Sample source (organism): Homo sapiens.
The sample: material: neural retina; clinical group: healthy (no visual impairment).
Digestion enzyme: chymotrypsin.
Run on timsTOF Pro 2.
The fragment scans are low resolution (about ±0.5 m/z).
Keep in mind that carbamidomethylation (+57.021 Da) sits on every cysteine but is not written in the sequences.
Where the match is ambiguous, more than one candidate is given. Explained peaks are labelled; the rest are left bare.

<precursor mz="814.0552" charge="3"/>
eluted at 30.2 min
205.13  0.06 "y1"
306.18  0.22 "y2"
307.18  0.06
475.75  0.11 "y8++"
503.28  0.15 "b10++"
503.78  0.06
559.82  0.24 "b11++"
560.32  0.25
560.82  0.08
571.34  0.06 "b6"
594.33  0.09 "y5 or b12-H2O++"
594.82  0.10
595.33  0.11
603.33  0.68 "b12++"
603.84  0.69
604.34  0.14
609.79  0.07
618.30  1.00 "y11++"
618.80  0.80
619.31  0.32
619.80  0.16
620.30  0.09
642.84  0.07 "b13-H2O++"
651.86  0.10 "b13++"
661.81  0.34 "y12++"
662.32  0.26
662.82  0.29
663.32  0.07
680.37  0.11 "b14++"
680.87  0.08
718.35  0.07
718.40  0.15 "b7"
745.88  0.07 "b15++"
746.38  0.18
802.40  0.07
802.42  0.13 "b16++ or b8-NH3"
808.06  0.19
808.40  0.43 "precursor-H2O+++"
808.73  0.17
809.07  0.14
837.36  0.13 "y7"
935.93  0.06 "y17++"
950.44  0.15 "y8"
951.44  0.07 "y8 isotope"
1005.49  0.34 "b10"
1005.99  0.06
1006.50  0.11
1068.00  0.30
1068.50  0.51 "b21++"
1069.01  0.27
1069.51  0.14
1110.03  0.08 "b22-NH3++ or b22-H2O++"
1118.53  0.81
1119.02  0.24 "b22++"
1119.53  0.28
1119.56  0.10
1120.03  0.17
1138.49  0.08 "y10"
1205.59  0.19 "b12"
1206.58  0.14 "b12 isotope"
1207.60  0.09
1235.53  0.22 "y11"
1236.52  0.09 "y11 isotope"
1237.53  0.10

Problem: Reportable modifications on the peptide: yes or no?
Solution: No reportable modification.

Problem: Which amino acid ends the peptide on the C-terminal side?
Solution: W, tryptophan.

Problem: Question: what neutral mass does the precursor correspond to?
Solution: 2439.144 Da, obtained as 3 × (m/z − 1.00728).

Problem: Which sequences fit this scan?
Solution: KVTNGAFTGEISPGMIKDCGATW (0.99)

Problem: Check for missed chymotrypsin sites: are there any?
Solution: Yes, 1: after F7.

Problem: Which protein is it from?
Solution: Triosephosphate isomerase (TPI1, P60174), residues 69 to 91.

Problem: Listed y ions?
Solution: y1, y2, y7, y8, y10, y11, y12 and y17.

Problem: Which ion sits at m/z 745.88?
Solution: For m/z 745.88, the assignment is b15++: the first 15 residues (KVTNGAFTGEISPGM), charge 2+.